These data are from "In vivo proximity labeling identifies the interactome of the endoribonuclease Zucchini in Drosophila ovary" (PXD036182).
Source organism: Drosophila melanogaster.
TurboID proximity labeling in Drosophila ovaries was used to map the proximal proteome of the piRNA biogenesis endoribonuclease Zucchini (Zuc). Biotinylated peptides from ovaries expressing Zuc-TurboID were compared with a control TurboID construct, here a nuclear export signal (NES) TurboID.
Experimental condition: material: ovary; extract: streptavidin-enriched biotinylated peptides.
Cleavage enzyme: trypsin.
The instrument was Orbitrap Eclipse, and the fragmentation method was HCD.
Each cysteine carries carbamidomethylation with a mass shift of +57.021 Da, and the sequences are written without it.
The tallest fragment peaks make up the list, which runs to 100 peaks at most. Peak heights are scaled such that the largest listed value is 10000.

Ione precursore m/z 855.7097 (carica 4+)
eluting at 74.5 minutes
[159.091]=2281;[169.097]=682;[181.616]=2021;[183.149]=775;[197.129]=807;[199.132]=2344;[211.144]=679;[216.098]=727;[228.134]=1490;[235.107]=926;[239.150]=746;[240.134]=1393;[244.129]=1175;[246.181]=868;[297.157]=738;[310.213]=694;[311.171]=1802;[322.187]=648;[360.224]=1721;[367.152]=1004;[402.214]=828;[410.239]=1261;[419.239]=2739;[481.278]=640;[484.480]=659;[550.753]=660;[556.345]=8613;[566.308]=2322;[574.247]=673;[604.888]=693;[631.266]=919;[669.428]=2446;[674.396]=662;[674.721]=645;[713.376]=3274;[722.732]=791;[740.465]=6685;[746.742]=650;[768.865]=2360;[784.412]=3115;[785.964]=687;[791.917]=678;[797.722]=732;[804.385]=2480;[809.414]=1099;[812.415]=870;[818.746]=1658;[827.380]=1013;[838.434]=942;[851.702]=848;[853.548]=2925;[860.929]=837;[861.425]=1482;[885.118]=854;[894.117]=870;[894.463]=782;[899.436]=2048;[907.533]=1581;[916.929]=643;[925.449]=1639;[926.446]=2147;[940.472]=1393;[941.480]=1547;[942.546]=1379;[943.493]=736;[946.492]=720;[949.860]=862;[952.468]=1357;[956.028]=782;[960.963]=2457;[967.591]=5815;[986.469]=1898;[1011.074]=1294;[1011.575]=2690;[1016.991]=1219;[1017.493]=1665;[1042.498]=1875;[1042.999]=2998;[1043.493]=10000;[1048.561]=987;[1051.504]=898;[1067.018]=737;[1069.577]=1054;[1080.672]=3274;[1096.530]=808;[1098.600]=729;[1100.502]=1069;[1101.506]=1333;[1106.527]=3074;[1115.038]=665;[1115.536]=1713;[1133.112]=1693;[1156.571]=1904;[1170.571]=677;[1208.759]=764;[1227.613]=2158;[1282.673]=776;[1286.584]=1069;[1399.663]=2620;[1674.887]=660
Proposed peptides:
- GASDDKGPVLCWIHAIEAYQKLNIALPVNVK (0.99)
Theoretical neutral mass: 3418.8071 Da
Residues the ladder does not order: G1-S3, D4-K6, P8-V9, P27-V28, V30-K31
Ion assignments: y2 246.181 | y3 360.224 | y5 556.345 | y6 669.428 | y7 740.465 | y8 853.548 | y9 967.591 | y10 1080.672 | y11 1208.759 | y11²⁺ 604.888 | y14²⁺ 785.964 | y17²⁺ 942.546 | y18²⁺ 1011.074 | y18³⁺ 674.396 | b3 216.098 | b6 574.247 | b7 631.266 | b9 827.380 | b10 940.472 | b11 1100.502 | b11²⁺ 550.753 | b12 1286.584 | b13 1399.663 | b14²⁺ 768.865 | b15²⁺ 804.385 | b16²⁺ 860.929 | b17²⁺ 925.449 | b18²⁺ 960.963 | b19²⁺ 1042.498 | b20²⁺ 1106.527 | b21²⁺ 1170.571 | b24³⁺ 894.117 | b17-NH3²⁺ 916.929 | internal LP-CO 183.149 | internal PV 197.129 | internal LP 211.144 | internal LN 228.134 | internal AY 235.107 | internal DK 244.129 | internal PVL 310.213 | internal PVN 311.171 | internal IHA 322.187 | internal PVNV 410.239 | Imm-W 159.091 | b16²⁺ M+1 861.425 | b10 M+1 941.480 | y18²⁺ M+1 1011.575 | b19²⁺ M+1 1042.999 | b11 M+1 1101.506